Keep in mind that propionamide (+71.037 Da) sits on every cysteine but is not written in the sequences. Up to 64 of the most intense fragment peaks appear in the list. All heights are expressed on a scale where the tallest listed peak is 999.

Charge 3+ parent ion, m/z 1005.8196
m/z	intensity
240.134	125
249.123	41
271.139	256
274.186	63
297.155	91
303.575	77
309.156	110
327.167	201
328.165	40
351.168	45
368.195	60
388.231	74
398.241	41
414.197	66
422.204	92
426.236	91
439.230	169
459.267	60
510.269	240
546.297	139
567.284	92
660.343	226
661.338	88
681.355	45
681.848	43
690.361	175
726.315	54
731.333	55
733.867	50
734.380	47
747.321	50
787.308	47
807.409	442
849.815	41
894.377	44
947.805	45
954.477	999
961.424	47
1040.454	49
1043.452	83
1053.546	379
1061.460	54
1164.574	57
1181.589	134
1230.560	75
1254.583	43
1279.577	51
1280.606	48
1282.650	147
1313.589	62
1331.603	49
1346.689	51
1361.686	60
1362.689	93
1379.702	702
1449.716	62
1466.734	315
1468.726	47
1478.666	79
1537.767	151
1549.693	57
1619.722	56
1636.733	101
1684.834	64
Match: AQAPAAGPGQM(ox)SFTFASPTQVFFNSANVR
Reliability: 75%
Alternatives: AQAPAAGP(ox)GQMSFTFASPTQVFFNSANVR, 25%
Precursor neutral mass: 3014.437 Da
Assigned peaks (top candidate): 240.134 -> APA internal; 249.123 -> FT internal; 271.139 -> b3; 274.186 -> y2; 297.155 -> QAP internal; 309.156 -> PTQ-H2O internal; 327.167 -> PTQ internal; 351.168 -> b4-NH3; 368.195 -> b4; 388.231 -> y3; 414.197 -> SPTQ internal; 422.204 -> b5-NH3; 426.236 -> PTQV internal; 439.230 -> b5; 459.267 -> y4; 510.269 -> b6; 546.297 -> y5; 567.284 -> b7; 660.343 -> y6; 681.355 -> y12-H2O²⁺; 681.848 -> y12-NH3²⁺; 690.361 -> y12²⁺; 733.867 -> y13²⁺; 807.409 -> y7; 954.477 -> y8; 1053.546 -> y9; 1164.574 -> y10-NH3; 1181.589 -> y10; 1230.560 -> b13; 1280.606 -> y24-NH3²⁺; 1282.650 -> y11; 1313.589 -> b14-H2O; 1331.603 -> b14; 1361.686 -> y12-H2O; 1362.689 -> y12-NH3; 1379.702 -> y12; 1449.716 -> y13-NH3; 1466.734 -> y13; 1478.666 -> b15; 1537.767 -> y14; 1549.693 -> b16; 1619.722 -> b17-NH3; 1636.733 -> b17; 1684.834 -> y15

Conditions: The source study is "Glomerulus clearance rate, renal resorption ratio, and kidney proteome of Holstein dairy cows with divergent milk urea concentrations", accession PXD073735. Sampled organism(s): Bos taurus. Sample conditions: strain: German Holstein; material: kidney cortex and medulla; medium: total mixed ration, 15% crude protein. The proteins were cleaved with trypsin. Mass spectrometer used: Q Exactive HF.